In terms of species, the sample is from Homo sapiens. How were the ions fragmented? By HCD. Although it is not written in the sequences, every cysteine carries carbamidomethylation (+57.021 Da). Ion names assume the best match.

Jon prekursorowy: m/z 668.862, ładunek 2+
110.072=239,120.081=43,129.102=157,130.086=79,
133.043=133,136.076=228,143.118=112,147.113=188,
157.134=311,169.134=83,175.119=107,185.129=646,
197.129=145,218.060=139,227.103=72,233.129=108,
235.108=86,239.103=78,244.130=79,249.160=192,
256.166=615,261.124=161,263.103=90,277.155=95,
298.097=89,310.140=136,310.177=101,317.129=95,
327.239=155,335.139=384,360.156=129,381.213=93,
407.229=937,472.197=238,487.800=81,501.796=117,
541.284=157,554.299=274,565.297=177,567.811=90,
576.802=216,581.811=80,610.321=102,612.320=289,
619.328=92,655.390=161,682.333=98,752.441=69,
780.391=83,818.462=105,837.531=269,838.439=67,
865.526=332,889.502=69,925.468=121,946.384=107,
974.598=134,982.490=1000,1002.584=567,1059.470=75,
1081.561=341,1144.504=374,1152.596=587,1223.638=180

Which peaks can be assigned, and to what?
y(3) (335.139), y(4) (472.197), y(6) (682.333), y(7) (838.439), y(8) (925.468), y(9) (982.490), y(10) (1081.561), y(10)^2 (541.284), y(11) (1152.596), y(11)^2 (576.802), y(12) (1223.638), y(12)^2 (612.320), b(2) (185.129), b(3) (256.166), b(7) (655.390), b(8) (752.441), b(9) (865.526), b(10) (1002.584), b(10)^2 (501.796), b(11)^2 (581.811), b(12)^2 (610.321), y(3)-H2O (317.129), a(2) (157.134), a(9) (837.531), int(CG) (218.060), int(VGS) (244.130), int(HC) (298.097), immonium H (110.072), immonium C(cam) (133.043)

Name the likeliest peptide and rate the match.
1. IAAVGSRPIHCGV, 0.99

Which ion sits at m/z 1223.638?
The ion y(12) accounts for m/z 1223.638: the last 12 residues (AAVGSRPIHCGV), charge 1+.

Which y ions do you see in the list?
y3, y4, y6, y7, y8, y9, y10, y11 and y12.

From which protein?
Keratin, type II cuticular Hb4 (KRT84, Q9NSB2), residues 65 to 77.